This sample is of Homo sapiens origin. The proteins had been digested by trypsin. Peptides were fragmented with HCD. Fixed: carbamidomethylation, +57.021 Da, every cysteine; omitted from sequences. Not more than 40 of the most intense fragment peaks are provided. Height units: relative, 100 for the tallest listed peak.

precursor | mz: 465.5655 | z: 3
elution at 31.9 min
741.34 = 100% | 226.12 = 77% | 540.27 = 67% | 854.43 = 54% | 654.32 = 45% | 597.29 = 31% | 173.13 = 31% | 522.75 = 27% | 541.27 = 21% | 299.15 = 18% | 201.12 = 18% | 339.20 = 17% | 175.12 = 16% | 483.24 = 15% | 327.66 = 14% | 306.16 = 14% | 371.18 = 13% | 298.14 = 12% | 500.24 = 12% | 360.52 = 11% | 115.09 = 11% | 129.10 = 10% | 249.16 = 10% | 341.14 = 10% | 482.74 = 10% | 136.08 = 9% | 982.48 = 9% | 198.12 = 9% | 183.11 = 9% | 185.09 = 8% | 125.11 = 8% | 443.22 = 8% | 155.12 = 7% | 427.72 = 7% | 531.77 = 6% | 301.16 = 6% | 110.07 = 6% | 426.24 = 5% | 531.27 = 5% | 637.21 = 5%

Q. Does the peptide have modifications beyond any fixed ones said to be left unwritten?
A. Negative.

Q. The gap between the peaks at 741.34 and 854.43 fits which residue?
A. The gap is 113.09, which matches leucine or isoleucine (L/I), residue mass 113.08.

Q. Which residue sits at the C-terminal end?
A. Arginine [R].

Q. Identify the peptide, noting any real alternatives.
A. LSDPQLSGPGHMR (0.99)

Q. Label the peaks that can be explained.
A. 110.07 is imm. H, 173.13 is a_2, 175.12 is y_1, 183.11 is b_2-H2O, 198.12 is int PQ-CO, 201.12 is b_2, 226.12 is int PQ, 298.14 is b_3-H2O, 299.15 is y_5++, 306.16 is y_2, 327.66 is y_6++, 339.20 is int PQL, 341.14 is int DPQ, 360.52 is y_10+++, 371.18 is y_7++, 426.24 is int PQLS, 427.72 is y_8++, 443.22 is y_3, 482.74 is y_9-H2O++, 483.24 is y_9-NH3++, 500.24 is y_4, 531.27 is y_10-H2O++, 531.77 is y_10-H2O++ isotope, 540.27 is y_10++, 597.29 is y_5, 654.32 is y_6, 741.34 is y_7, 854.43 is y_8, 982.48 is y_9